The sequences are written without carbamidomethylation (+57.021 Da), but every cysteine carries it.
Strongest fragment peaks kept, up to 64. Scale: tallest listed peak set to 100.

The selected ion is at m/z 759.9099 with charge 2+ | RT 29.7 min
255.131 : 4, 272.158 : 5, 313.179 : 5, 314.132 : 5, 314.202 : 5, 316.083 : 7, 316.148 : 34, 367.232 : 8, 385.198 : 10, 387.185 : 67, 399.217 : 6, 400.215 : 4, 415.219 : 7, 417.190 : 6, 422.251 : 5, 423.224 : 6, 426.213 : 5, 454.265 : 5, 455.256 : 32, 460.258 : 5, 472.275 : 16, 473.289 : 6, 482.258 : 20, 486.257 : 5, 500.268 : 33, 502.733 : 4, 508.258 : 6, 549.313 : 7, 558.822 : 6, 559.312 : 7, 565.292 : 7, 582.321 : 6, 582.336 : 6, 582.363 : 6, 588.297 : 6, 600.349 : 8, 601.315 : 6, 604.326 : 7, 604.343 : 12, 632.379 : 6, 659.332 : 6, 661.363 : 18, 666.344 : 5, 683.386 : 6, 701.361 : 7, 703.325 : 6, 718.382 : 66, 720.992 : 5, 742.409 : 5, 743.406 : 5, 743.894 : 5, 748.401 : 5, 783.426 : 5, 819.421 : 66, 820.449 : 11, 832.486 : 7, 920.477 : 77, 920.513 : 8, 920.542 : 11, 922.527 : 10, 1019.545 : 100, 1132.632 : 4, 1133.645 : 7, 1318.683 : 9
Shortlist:
* TVDAIVTTGGTGLTGR [99%]
Chemical formula: C63H111N19O24
Calculated mass: 1517.8049 Da
Precursor error: +0.2 ppm
Protein match: Molybdenum cofactor biosynthesis protein B (moaB, A0A0H3C3L0)
Residues: 78-93
Order not shown by the fragments: T1-V2, T11-R16
Peak assignments:
255.131 : 4 (none), 272.158 : 5 (int TGL), 313.179 : 5 (none), 314.132 : 5 (none), 314.202 : 5 (none), 316.083 : 7 (none), 316.148 : 34 (b3), 367.232 : 8 (none), 385.198 : 10 (none), 387.185 : 67 (b4), 399.217 : 6 (none), 400.215 : 4 (none), 415.219 : 7 (none), 417.190 : 6 (none), 422.251 : 5 (none), 423.224 : 6 (none), 426.213 : 5 (none), 454.265 : 5 (none), 455.256 : 32 (none), 460.258 : 5 (none), 472.275 : 16 (a5), 473.289 : 6 (none), 482.258 : 20 (b5-18), 486.257 : 5 (none), 500.268 : 33 (b5), 502.733 : 4 (none), 508.258 : 6 (none), 549.313 : 7 (none), 558.822 : 6 (none), 559.312 : 7 (none), 565.292 : 7 (none), 582.321 : 6 (none), 582.336 : 6 (none), 582.363 : 6 (none), 588.297 : 6 (none), 600.349 : 8 (none), 601.315 : 6 (none), 604.326 : 7 (none), 604.343 : 12 (y6), 632.379 : 6 (none), 659.332 : 6 (none), 661.363 : 18 (y7), 666.344 : 5 (none), 683.386 : 6 (none), 701.361 : 7 (y8-17), 703.325 : 6 (none), 718.382 : 66 (y8), 720.992 : 5 (none), 742.409 : 5 (none), 743.406 : 5 (none), 743.894 : 5 (none), 748.401 : 5 (none), 783.426 : 5 (b8-18), 819.421 : 66 (y9), 820.449 : 11 (none), 832.486 : 7 (none), 920.477 : 77 (y10), 920.513 : 8 (none), 920.542 : 11 (none), 922.527 : 10 (none), 1019.545 : 100 (y11), 1132.632 : 4 (y12), 1133.645 : 7 (none), 1318.683 : 9 (y14)

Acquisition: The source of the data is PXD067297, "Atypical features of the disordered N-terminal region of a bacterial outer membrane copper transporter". Biological source: Caulobacter vibrioides NA1000. Conditions of this sample: strain: NA1000; medium: PYE. Protease for the digest: trypsin. Analysis was carried out on timsTOF Pro.